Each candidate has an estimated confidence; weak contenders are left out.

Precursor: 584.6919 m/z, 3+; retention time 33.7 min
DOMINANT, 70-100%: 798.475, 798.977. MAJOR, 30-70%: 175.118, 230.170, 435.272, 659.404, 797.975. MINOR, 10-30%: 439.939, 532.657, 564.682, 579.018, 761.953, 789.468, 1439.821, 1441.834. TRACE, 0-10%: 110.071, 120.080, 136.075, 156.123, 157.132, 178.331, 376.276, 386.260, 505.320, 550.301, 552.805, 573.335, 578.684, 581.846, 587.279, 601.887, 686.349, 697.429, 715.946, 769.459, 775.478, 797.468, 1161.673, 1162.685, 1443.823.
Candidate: (+229.16)-EK(+229.16)K(+229.16)EDIFR
Match confidence: firm
Modifications: a TMT 6/10/11-plex tag on the N-terminus, a TMT 6/10/11-plex tag on K2 and a TMT 6/10/11-plex tag on K3 | Formula: C71[13C]12H137N16[15N]3O21 | Calculated monoisotopic mass: 1751.0550 Da | Precursor mass error: -0.6 ppm | Intensity explained: 38% | From protein: RNA-binding protein 25 (RBM25, P49756) | Position in protein: 239-246 | Precursor neutral mass: 1751.054 Da | Order not shown by the fragments: K2-E4
Fragment assignments:
- b5²⁺, 659.404
- y3, 435.272
- tag ion, 230.170
- y1, 175.118
- parent-NH3³⁺, 579.018
- b7²⁺, 789.468
- y7²⁺, 697.429
- y4, 550.301
- b6²⁺, 715.946
- immonium F, 120.080
- parent-H2O³⁺, 578.684
- b4²⁺, 601.887

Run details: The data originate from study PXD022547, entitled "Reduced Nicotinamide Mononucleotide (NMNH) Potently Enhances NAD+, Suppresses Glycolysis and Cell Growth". Origin (species): Homo sapiens. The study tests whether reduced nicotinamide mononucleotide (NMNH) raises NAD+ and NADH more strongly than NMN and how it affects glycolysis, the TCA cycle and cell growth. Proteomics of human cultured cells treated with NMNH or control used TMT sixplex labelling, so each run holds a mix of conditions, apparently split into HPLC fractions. Experimental condition: material: cultured cells. enzyme=trypsin. Spectra were acquired by HCD fragmentation; the instrument was Orbitrap Fusion Lumos.